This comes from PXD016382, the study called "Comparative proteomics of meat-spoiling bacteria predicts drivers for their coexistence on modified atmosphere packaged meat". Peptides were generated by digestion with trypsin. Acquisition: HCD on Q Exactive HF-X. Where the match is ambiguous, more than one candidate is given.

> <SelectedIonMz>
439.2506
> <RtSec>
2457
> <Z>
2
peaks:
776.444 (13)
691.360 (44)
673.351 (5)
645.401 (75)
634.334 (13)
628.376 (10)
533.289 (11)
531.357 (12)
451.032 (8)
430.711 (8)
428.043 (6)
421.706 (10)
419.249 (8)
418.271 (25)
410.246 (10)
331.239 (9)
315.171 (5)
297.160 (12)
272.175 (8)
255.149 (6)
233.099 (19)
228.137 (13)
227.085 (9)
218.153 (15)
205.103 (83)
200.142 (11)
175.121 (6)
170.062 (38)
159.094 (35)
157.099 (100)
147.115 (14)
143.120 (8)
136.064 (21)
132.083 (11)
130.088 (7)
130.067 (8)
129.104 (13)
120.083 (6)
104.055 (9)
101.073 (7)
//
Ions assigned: 147.115: y(1), 218.153: y(2), 331.239: y(3), 418.271: y(4), 531.357: y(5), 645.401: y(6), 776.444: y(7), 233.099: b(2), 129.104: y(1)-H2O, 130.088: y(1)-NH3, 200.142: y(2)-H2O, 628.376: y(6)-NH3, 205.103: a(2), 297.160: internal NLS-H2O, 315.171: internal NLS, 104.055: imm M
Best hit: TMNLSLAK
Estimated confidence: 99%
Molecular formula: C37H68N10O12S
Matched intensity: 45%
Bonds covered: 7 of 7